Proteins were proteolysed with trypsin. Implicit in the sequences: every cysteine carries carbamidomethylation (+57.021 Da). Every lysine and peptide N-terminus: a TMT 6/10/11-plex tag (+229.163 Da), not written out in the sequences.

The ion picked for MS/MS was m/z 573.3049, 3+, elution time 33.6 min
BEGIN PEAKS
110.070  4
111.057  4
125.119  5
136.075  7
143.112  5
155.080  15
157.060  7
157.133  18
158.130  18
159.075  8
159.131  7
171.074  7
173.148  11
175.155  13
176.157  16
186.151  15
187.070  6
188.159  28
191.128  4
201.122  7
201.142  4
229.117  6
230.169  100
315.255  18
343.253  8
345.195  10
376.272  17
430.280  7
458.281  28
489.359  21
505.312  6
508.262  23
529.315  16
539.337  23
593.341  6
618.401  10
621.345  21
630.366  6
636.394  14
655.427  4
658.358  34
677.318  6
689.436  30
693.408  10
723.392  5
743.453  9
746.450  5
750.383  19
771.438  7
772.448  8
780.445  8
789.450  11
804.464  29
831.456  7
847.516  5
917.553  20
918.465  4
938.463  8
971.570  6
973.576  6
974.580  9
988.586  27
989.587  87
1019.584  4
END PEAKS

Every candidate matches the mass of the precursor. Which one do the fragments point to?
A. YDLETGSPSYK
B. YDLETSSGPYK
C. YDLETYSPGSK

B, which is YDLETSSGPYK. Matched b and y ions per candidate: 5 for A, 9 for B and 4 for C.

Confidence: 99%
Peak labels: 376.27 (y1) | 539.34 (y2) | 636.39 (y3) | 693.41 (y4) | 780.45 (y5) | 508.26 (b2) | 621.35 (b3) | 750.38 (b4) | 938.46 (b6) | 593.34 (a3) | 136.08 (imm Y) | 230.17 (whole tag)